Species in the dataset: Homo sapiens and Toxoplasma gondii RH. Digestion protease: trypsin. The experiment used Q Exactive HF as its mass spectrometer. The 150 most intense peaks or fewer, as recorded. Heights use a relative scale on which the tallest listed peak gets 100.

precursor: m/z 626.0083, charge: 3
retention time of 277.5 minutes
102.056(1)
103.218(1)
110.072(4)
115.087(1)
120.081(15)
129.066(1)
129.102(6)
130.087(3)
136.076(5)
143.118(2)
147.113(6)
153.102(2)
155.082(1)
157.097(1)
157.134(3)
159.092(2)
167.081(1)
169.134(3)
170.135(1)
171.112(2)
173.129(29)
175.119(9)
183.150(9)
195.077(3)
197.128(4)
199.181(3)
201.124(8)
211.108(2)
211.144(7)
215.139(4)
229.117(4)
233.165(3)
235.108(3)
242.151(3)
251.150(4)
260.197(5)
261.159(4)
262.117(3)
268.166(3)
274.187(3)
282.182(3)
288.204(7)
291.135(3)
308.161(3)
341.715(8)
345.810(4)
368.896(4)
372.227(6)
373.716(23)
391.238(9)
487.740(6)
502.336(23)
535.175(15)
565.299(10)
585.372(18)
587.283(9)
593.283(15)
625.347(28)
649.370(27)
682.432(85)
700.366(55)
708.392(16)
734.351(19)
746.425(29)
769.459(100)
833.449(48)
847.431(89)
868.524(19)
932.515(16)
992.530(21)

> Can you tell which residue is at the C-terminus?
Arginine, symbol R.

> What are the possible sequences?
{"LPIFGGDFPVSPM[Oxidation]LTLR": "99%"}

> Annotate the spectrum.
* 120.08 = immonium F
* 169.13 = int(PV-CO)
* 175.12 = y1
* 183.15 = a2
* 197.13 = int(PV)
* 211.14 = b2
* 215.14 = int(LT)
* 233.17 = int(IF-CO)
* 261.16 = int(IF)
* 262.12 = int(FGG)
* 288.20 = y2
* 341.72 = y6-CH4SO^2
* 372.23 = y3-NH3
* 373.72 = y6^2
* 502.34 = y4
* 585.37 = y5-CH4SO
* 587.28 = int(PIFGGD)
* 649.37 = y5
* 700.37 = b7
* 746.43 = y6
* 769.46 = y7-CH4SO
* 833.45 = y7
* 847.43 = b8
* 868.52 = y8-CH4SO
* 932.52 = y8

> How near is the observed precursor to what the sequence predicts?
The mass error is +3.5 ppm, as the calculated m/z is 626.0061.